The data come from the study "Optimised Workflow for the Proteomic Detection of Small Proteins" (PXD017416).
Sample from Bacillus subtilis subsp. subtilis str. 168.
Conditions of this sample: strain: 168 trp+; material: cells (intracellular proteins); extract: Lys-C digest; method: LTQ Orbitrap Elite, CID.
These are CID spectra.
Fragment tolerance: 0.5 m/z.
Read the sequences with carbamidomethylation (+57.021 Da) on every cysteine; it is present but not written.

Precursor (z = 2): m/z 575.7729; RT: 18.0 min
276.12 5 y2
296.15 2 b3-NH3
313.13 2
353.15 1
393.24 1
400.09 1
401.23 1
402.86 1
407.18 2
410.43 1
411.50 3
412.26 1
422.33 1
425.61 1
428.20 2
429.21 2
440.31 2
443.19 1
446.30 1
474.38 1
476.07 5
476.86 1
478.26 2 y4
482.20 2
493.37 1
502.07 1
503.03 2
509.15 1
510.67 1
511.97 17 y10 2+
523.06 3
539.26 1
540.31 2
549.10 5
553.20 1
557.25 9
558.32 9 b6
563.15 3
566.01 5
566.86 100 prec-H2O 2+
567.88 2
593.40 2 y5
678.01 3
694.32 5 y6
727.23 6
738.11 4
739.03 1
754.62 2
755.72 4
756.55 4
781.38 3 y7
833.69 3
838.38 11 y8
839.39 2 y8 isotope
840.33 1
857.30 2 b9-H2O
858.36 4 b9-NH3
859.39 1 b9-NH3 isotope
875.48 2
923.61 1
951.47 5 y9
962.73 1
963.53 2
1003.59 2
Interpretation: QAIGSTDAMKE, 0.99
Chemical formula: C46H79N13O19S
Calculated monoisotopic mass: 1149.5336 Da
Error: -2.0 ppm
Observed mass: 1149.531 Da
Cleavage: one end was not made by the enzyme